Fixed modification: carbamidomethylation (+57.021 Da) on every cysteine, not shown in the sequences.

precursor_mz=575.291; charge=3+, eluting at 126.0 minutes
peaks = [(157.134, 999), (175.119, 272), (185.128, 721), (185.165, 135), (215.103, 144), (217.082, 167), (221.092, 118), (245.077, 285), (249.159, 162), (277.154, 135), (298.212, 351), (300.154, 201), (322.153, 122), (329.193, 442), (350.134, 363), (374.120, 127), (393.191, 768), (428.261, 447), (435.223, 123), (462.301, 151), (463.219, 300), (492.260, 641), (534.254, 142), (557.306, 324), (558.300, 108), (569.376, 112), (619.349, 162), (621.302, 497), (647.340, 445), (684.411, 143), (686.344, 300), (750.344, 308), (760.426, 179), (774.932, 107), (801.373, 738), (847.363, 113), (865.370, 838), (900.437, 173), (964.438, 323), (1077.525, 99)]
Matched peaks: a2 157.13 | y1 175.12 | b2 185.13 | int(VD) 215.10 | int(DE-CO) 217.08 | int(YG) 221.09 | int(DE) 245.08 | int(LY-CO) 249.16 | int(LY) 277.15 | b3 298.21 | int(GEI) 300.15 | y2 322.15 | y3-CH4SO 329.19 | int(YGE) 350.13 | int(DEE) 374.12 | y3 393.19 | y4-CH4SO 428.26 | int(LYGE) 463.22 | y4 492.26 | y5-CH4SO 557.31 | a6 619.35 | y5 621.30 | b6 647.34 | y6-CH4SO 686.34 | y6 750.34 | b7 760.43 | y7-CH4SO 801.37 | y7-H2O 847.36 | y7 865.37 | y8-CH4SO 900.44 | y8 964.44 | y9 1077.53
Proposed peptide: ALLYGEIVDEEVAM(+15.99)R
Estimated probability: 99%
Chemical formula: C75H122N18O26S | Backbone bonds with an ion: 11 of 14 | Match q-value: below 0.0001

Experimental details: Sample source (organism): Aquifex aeolicus. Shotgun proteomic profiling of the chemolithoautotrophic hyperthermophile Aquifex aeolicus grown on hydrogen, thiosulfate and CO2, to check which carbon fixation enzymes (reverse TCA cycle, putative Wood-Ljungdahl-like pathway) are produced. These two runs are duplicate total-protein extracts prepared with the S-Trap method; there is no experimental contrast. The digestion used trypsin. Mass spectrometer: Q Exactive. Fragmentation method: HCD.